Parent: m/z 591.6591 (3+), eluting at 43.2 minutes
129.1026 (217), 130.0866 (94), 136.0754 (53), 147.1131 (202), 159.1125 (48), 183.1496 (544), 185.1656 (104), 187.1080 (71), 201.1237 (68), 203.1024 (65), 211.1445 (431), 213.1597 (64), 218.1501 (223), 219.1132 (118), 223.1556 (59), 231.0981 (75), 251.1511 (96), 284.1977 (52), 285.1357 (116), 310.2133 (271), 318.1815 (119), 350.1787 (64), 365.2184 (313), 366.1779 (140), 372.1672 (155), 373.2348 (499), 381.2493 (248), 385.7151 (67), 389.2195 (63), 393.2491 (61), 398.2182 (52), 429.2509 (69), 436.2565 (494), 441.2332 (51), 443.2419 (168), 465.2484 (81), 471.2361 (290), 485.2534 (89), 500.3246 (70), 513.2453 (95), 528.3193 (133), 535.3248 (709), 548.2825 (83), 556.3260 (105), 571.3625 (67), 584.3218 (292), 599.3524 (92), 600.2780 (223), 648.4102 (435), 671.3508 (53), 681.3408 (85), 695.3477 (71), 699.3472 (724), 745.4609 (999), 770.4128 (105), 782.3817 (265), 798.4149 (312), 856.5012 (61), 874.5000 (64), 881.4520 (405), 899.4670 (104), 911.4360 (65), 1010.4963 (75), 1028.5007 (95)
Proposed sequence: VSFHLDVTEPLVAFAK - 0.99
Formula: C84H129N19O23
Theoretical neutral mass: 1771.9509 Da
Error: +2.6 ppm
Matched intensity: 90%
Cleavages seen: 13 of 15
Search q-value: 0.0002
Measured neutral mass: 1771.955 Da
Assigned peaks:
- y_1-H2O, 129.1026
- y_1-NH3, 130.0866
- y_1, 147.1131
- a_2, 159.1125
- PL-CO internal, 183.1496
- LV-CO internal, 185.1656
- b_2, 187.1080
- y_2-NH3, 201.1237
- TE-CO internal, 203.1024
- PL internal, 211.1445
- LV internal, 213.1597
- y_2, 218.1501
- AF internal, 219.1132
- HL-CO internal, 223.1556
- TE internal, 231.0981
- HL internal, 251.1511
- LVA internal, 284.1977
- FH internal, 285.1357
- PLV internal, 310.2133
- VAF internal, 318.1815
- b_6++, 350.1787
- y_3, 365.2184
- HLD internal, 366.1779
- SFH internal, 372.1672
- y_7++, 373.2348
- PLVA internal, 381.2493
- VAFA internal, 389.2195
- FHL internal, 398.2182
- y_4, 436.2565
- b_8-H2O++, 441.2332
- a_4, 443.2419
- HLDV internal, 465.2484
- b_4, 471.2361
- SFHL internal, 485.2534
- FHLD internal, 513.2453
- PLVAF internal, 528.3193
- y_5, 535.3248
- a_5, 556.3260
- b_5, 584.3218
- PLVAFA internal, 599.3524
- y_6, 648.4102
- a_6, 671.3508
- b_6-H2O, 681.3408
- b_6, 699.3472
- y_7, 745.4609
- b_7, 798.4149
- y_8-H2O, 856.5012
- y_8, 874.5000
- b_8-H2O, 881.4520
- b_8, 899.4670
- b_9-H2O, 1010.4963
- b_9, 1028.5007

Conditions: Derived from Sus scrofa domesticus. Recorded for this sample: material: decellularized heart extracellular matrix hydrogel. Digestion enzyme: trypsin. Spectra were recorded on Q Exactive HF using HCD fragmentation.